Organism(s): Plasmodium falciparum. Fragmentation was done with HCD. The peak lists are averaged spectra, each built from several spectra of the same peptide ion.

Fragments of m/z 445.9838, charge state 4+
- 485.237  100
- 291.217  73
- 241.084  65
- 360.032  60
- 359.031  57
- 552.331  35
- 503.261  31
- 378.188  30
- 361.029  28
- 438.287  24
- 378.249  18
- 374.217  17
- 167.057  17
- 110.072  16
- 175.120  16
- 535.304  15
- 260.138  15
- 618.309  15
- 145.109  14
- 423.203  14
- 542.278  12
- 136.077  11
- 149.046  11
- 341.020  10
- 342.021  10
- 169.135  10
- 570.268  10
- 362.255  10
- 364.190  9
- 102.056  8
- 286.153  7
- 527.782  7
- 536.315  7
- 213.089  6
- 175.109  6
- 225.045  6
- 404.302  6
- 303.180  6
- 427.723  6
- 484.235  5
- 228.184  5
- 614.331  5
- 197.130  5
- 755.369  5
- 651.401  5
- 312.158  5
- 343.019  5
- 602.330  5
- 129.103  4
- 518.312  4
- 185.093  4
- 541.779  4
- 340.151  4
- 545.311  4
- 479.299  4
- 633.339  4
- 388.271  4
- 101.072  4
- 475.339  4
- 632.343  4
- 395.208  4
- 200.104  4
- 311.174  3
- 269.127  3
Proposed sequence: (+144.10)-IC(+57.02)AEHVDIPVEAQR
Probability correct: 0.99
Mods: an iTRAQ 4-plex tag on the N-terminus and carbamidomethylation on C2; Elemental formula: C73[13C]3H125N22[15N]O24S; Share of listed intensity explained: 31%; Order not fixed by the main ion series: I1-E4
Peak labels: 101.072 [imm Q]; 102.056 [imm E]; 110.072 [imm H]; 145.109 [whole tag]; 175.120 [y1]; 286.153 [y2-NH3]; 303.180 [y2]; 374.217 [y3]; 378.188 [b5++]; 427.723 [b6++]; 485.237 [b7++]; 503.261 [y4]; 541.779 [b8++]; 602.330 [y5]; 618.309 [b4]; 755.369 [b5]